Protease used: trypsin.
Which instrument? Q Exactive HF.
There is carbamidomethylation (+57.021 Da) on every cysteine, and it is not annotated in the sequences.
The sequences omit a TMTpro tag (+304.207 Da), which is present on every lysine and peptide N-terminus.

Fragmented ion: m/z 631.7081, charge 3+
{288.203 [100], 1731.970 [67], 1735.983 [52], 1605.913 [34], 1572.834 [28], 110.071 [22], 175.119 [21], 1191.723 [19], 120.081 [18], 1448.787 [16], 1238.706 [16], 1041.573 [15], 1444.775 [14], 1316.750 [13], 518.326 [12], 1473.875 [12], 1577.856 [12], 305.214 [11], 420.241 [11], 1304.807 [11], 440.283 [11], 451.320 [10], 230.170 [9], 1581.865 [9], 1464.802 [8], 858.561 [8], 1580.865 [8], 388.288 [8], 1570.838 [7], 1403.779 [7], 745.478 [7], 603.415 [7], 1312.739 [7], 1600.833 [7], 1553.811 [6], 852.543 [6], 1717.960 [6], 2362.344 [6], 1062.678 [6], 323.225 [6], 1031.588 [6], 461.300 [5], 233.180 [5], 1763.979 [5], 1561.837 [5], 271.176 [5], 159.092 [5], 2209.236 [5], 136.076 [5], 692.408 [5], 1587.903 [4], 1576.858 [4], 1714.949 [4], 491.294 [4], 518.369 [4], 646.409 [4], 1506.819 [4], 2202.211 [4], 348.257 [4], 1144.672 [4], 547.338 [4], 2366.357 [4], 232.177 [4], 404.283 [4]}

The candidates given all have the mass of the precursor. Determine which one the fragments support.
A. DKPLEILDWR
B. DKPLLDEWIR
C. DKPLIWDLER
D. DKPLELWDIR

Choice D (DKPLELWDIR). Matching b and y ions: 8 for A, 8 for B, 6 for C and 10 for D.

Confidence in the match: very high, 99%
Peak assignments:
175.119: y1
288.203: y2
1041.573: y8
1473.875: y9
420.241: b1
852.543: b2
1062.678: b4
1191.723: b5
1304.807: b6
1605.913: b8
271.176: y2-NH3
1587.903: b8-H2O
159.092: imm. W
305.214: whole tag